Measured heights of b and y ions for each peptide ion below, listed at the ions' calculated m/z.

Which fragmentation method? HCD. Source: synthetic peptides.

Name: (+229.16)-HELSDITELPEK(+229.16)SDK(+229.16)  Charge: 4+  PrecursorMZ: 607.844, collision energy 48
184.118;6.00 = b1++ / 248.639;26.00 = b2++ / 305.182;21.00 = b3++ / 348.698;14.00 = b4++ / 367.229;81.01 = b1
376.276;46.00 = y1 / 387.901;1.00 = y6+++ / 406.211;58.98 = b5++ / 468.300;21.00 = y4++ / 491.303;7.00 = y2
496.272;100.00 = b2 / 513.277;2.00 = b7++ / 532.821;13.00 = y5++ / 578.335;18.01 = y3 / 581.348;52.00 = y6++
607.340;1.00 = y12+++ / 609.356;22.00 = b3 / 637.890;5.00 = y7++ / 696.388;12.00 = b4 / 702.411;2.00 = y8++
752.935;1.00 = y9++ / 811.415;72.02 = b5 / 910.506;1.00 = y12++ / 924.499;3.00 = b6 / 1154.589;1.00 = b8

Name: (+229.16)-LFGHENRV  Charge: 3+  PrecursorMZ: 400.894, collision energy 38
118.086;1.00 = y1 / 274.187;4.00 = y2 / 327.670;18.01 = y5++ / 342.705;7.00 = b4++ / 343.254;89.99 = b1
356.180;5.00 = y6++ / 388.230;34.01 = y3 / 407.226;4.00 = b5++ / 429.714;3.00 = y7++ / 464.248;3.00 = b6++
490.323;56.01 = b2 / 517.273;62.01 = y4 / 547.344;100.00 = b3 / 654.332;9.00 = y5 / 684.403;2.00 = b4
711.353;9.00 = y6 / 858.422;4.00 = y7

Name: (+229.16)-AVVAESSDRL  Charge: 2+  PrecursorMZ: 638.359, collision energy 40
132.102;4.00 = y1 / 288.203;100.00 = y2 / 301.207;100.00 = b1 / 400.276;72.02 = b2 / 403.230;4.00 = y3
490.262;3.00 = y4 / 499.344;52.00 = b3 / 570.381;37.01 = b4 / 572.812;10.00 = b9++ / 577.294;22.00 = y5
699.424;26.00 = b5 / 706.337;3.00 = y6 / 777.374;9.00 = y7 / 786.456;8.00 = b6 / 873.488;2.00 = b7
876.442;10.00 = y8 / 975.511;8.00 = y9 / 988.515;12.00 = b8

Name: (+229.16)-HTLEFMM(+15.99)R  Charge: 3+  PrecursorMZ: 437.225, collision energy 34
175.119;21.00 = y1 / 184.118;23.00 = b1++ / 227.101;2.00 = y3++ / 234.642;41.99 = b2++ / 291.184;9.00 = b3++
300.635;5.00 = y4++ / 322.154;14.00 = y2 / 355.705;18.01 = b4++ / 367.229;100.00 = b1 / 429.240;3.00 = b5++
453.195;25.00 = y3 / 468.277;91.99 = b2 / 581.361;16.00 = b3 / 600.263;31.01 = y4 / 710.403;21.00 = b4
729.306;25.00 = y5 / 842.390;2.00 = y6 / 857.472;1.00 = b5

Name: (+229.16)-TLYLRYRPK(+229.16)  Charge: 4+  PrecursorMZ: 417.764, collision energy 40
237.168;10.00 = y2++ / 315.218;4.00 = y3++ / 331.218;100.00 = b1 / 354.564;1.00 = y6+++ / 376.276;37.99 = y1
396.750;17.00 = y4++ / 399.243;3.00 = b7+++ / 408.919;3.00 = y7+++ / 431.594;1.00 = b8+++ / 438.779;13.00 = b5++
444.302;95.02 = b2 / 446.613;5.00 = y8+++ / 473.328;62.01 = y2 / 474.801;1.00 = y5++ / 520.311;5.00 = b6++
531.343;2.00 = y6++ / 598.361;1.00 = b7++ / 607.365;37.99 = b3 / 612.874;3.00 = y7++ / 629.430;1.00 = y3
646.887;3.00 = b8++ / 669.416;6.00 = y8++ / 720.449;7.00 = b4 / 792.493;2.00 = y4 / 1039.614;2.00 = b6

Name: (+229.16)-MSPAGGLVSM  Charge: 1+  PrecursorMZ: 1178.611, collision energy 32
361.211;33.01 = b1 / 448.243;56.98 = b2 / 545.295;3.00 = b3 / 616.333;29.00 = b4 / 673.354;21.00 = b5
730.376;50.98 = b6 / 731.376;21.00 = y8 / 818.408;9.00 = y9 / 843.460;100.00 = b7 / 942.528;75.00 = b8
1029.560;31.01 = b9

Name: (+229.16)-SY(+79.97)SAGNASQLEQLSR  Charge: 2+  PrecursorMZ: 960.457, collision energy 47
175.119;100.00 = y1 / 262.151;28.00 = y2 / 317.202;81.98 = b1 / 375.235;20.00 = y3 / 503.294;48.00 = y4
560.232;22.00 = b2 / 632.336;14.00 = y5 / 647.264;45.00 = b3 / 718.301;52.00 = b4 / 745.420;13.00 = y6
775.323;36.01 = b5 / 873.479;6.00 = y7 / 889.365;54.00 = b6 / 1031.548;6.00 = y9 / 1047.435;5.00 = b8
1175.493;4.00 = b9 / 1202.612;5.00 = y11 / 1273.650;4.00 = y12 / 1360.682;4.00 = y13

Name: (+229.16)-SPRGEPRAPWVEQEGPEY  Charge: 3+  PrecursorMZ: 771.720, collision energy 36
182.081;29.00 = y1 / 285.682;9.00 = b3++ / 311.124;4.00 = y2 / 317.202;18.01 = b1 / 378.714;50.98 = b5++
408.177;33.01 = y3 / 465.198;11.00 = y4 / 505.291;12.00 = b7++ / 540.809;4.00 = b8++ / 570.356;6.00 = b3
682.375;13.00 = b10++ / 731.909;17.00 = b11++ / 756.420;34.01 = b5 / 796.431;60.01 = b12++ / 860.460;29.00 = b13++
924.981;49.00 = b14++ / 953.492;100.00 = b15++ / 1009.574;7.00 = b7 / 1066.540;20.00 = b17++ / 1080.611;5.00 = b8

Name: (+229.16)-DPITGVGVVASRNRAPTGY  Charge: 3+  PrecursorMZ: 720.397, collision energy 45
182.081;14.00 = y1 / 239.103;6.00 = y2 / 340.150;4.00 = y3 / 345.197;100.00 = b1 / 437.203;14.00 = y4
442.250;25.00 = b2 / 508.240;3.00 = y5 / 511.262;2.00 = y9++ / 555.334;18.99 = b3 / 656.382;9.00 = b4
664.341;4.00 = y6 / 674.360;1.00 = y13++ / 691.404;1.00 = b12++ / 713.403;31.01 = b5 / 748.425;1.00 = b13++
752.405;1.00 = y15++ / 778.384;4.00 = y7 / 802.929;2.00 = y16++ / 812.472;7.00 = b6 / 826.476;10.00 = b14++
859.471;1.00 = y17++ / 869.493;21.00 = b7 / 907.997;9.00 = y18++ / 968.561;4.00 = b8

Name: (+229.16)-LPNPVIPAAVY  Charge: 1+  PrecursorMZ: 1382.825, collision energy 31
343.254;32.01 = b1 / 440.307;3.00 = b2 / 520.277;11.00 = y5 / 554.350;26.00 = b3 / 633.361;4.00 = y6
651.403;8.00 = b4 / 750.471;83.98 = b5 / 829.482;3.00 = y8 / 863.555;100.00 = b6 / 960.608;1.00 = b7
1031.645;8.00 = b8 / 1040.578;5.00 = y10 / 1102.682;12.00 = b9 / 1201.751;8.00 = b10

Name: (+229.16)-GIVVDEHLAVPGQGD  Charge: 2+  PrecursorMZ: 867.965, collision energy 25
319.125;2.00 = y3 / 473.199;100.00 = y5 / 490.274;5.00 = b7++ / 546.816;8.00 = b8++ / 572.267;7.00 = y6
582.335;24.00 = b9++ / 598.413;2.00 = b4 / 631.869;22.00 = b10++ / 708.906;4.00 = b12++ / 713.440;7.00 = b5
772.935;6.00 = b13++ / 801.446;8.00 = b14++ / 842.482;3.00 = b6 / 979.541;4.00 = b7 / 1092.625;6.00 = b8
1163.662;15.00 = b9 / 1262.731;50.00 = b10

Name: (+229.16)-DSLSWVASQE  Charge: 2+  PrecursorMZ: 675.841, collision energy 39
148.060;6.00 = y1 / 276.119;8.00 = y2 / 345.197;24.00 = b1 / 363.151;5.00 = y3 / 432.229;17.00 = b2
545.313;34.01 = b3 / 632.345;100.00 = b4 / 818.425;74.02 = b5 / 917.493;31.01 = b6 / 988.530;13.00 = b7

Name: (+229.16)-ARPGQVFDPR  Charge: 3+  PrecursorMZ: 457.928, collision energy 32
175.119;18.01 = y1 / 272.172;83.98 = y2 / 306.195;2.00 = b4++ / 370.224;8.00 = b5++ / 419.758;6.00 = b6++
457.308;1.00 = b2 / 493.293;7.00 = b7++ / 550.806;100.00 = b8++ / 739.441;3.00 = b5 / 838.510;2.00 = b6